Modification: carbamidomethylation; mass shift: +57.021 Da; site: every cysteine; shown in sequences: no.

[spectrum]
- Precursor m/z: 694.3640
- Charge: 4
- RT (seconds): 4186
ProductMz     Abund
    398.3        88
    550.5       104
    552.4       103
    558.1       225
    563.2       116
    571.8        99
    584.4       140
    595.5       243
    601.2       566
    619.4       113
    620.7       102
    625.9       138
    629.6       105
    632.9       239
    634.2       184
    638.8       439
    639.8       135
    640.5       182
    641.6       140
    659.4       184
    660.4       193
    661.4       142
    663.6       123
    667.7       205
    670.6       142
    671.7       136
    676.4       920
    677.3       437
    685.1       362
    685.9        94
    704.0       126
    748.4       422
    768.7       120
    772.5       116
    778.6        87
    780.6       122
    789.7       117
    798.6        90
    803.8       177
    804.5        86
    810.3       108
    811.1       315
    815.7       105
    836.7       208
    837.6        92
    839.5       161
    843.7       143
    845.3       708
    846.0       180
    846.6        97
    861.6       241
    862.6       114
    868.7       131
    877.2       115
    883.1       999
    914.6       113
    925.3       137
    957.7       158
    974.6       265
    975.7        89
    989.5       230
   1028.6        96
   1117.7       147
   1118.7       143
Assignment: KIAELDKQIDHDQHELLNASELSK, 0.99
Molecular formula: C119H196N34O42
Monoisotopic mass: 2773.4246 Da
Mass error: +0.8 ppm
Intensity explained: 44%
Cleavages seen: 13 of 23
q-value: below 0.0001
Stretches of unproven order: A3-K7, H11-D12, Q13-H14, S20-K24
Peak identities: y5 = 563.2, y6 +A = 634.2, y7 +N = 748.4, y8 +L = 861.6, y9 +L = 974.6, y12^2 +QHE = 685.1, y14^2 +HD = 811.1, y15^2 +D = 868.7, y16^2 +I = 925.3, y22^3 = 845.3, y23^3 +I = 883.1, b7 = 798.6, b12^2 = 704.0, b14^2 +QH = 836.7, b15^3 +E = 601.2, b16^2 +L = 957.7, b16^3 = 638.8, y8 13C = 862.6, y9 13C = 975.7

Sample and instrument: The sample analysed here came from Staphylococcus aureus subsp. aureus str. Newman. Sample details: strain: Newman; material: cells; medium: chemically defined medium without methionine; treatment: methionine addition after methionine deprivation; dose: 10 mM methionine; time: 240 min after methionine addition; method: Orbitrap Elite, label-free. Protein cleavage by trypsin. The method of fragmentation was CID. The fragment scans are low resolution (about ±0.5 m/z).